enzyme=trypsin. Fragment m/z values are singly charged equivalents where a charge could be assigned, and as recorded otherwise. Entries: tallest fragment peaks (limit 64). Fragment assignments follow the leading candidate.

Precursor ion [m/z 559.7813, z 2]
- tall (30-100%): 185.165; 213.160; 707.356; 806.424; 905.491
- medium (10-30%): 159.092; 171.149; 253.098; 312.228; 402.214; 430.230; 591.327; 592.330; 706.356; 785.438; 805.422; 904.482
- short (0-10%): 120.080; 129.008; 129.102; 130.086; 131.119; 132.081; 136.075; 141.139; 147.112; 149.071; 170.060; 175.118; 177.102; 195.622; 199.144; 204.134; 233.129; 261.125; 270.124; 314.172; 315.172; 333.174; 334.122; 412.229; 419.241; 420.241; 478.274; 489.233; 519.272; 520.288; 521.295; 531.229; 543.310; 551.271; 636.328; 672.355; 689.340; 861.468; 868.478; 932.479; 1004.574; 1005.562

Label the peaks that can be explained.
y1 +K 147.11, y2 +G 204.13, y3 +E 333.17, y4 +P 430.23, y5 +L 543.31, y6 +E 672.36, y7 +L 785.44, y8 +M(+15.99) 932.48, b2 +WM(+15.99) 334.12, b5 +LEL 689.34, y1-H2O 129.10, y1-NH3 130.09, y8-CH4SO 868.48, b2-CH4SO 270.12, precursor-NH3(2+) 551.27, W immonium 159.09

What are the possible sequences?
WM(+15.99)LELPEGK
Conf.: 0.99
Lower-ranked matches: none

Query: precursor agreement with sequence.
The calculated value is m/z 559.7812, and the resulting error is +0.2 ppm.

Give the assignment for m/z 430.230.
m/z 430.230 is identified as y4, representing the last 4 residues (PEGK), charge 1+.